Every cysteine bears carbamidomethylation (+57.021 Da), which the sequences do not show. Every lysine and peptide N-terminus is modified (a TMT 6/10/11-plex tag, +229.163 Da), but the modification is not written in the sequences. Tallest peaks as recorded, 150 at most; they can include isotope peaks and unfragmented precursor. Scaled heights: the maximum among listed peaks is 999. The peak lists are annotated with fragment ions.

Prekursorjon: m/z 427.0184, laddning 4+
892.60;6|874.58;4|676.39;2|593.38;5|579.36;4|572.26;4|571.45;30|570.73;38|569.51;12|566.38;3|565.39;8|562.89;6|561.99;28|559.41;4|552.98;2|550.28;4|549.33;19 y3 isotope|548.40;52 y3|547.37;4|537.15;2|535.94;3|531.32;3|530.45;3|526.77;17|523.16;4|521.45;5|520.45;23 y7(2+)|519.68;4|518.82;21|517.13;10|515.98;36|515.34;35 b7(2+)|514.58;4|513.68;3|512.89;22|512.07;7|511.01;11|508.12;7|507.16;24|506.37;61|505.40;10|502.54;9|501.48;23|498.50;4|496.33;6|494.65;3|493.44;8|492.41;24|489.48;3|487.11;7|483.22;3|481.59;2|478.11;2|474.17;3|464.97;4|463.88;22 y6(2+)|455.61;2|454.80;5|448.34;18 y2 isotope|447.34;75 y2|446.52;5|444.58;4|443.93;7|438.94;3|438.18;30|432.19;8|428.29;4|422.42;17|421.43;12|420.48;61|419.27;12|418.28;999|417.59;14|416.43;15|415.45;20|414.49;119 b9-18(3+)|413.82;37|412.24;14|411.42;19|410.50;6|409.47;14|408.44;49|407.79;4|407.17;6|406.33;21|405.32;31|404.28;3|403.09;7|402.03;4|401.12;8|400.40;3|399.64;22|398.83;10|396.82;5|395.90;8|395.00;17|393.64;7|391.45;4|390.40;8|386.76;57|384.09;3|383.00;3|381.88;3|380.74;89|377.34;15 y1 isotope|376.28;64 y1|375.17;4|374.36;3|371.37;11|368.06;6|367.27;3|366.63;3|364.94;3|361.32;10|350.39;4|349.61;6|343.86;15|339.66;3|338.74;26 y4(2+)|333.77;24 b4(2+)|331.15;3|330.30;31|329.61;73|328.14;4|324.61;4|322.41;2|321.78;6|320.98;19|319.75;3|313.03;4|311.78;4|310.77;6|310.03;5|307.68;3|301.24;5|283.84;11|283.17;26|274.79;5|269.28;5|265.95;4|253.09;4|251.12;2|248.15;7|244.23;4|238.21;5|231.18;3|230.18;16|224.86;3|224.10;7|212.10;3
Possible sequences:
1. VVHTILHQTAK (near certain)
Formula: C72[13C]8H135N19[15N]2O19; Cleavages seen: 6 of 10; Protein: Deubiquitinating protein VCPIP1 (VCPIP1, Q96JH7); Protein positions: 647-657; Precursor neutral mass: 1704.044 Da

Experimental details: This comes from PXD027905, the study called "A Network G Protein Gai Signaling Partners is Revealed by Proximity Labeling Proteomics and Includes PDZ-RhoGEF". Sample source (organism): Homo sapiens. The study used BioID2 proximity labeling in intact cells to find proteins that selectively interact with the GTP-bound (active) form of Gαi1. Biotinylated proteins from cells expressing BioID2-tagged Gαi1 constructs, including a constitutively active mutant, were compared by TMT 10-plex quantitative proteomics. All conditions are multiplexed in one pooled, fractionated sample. Enzymatic digestion was performed using trypsin. Measured on Orbitrap Fusion (CID). MS2 resolution: low (0.5 m/z tolerance).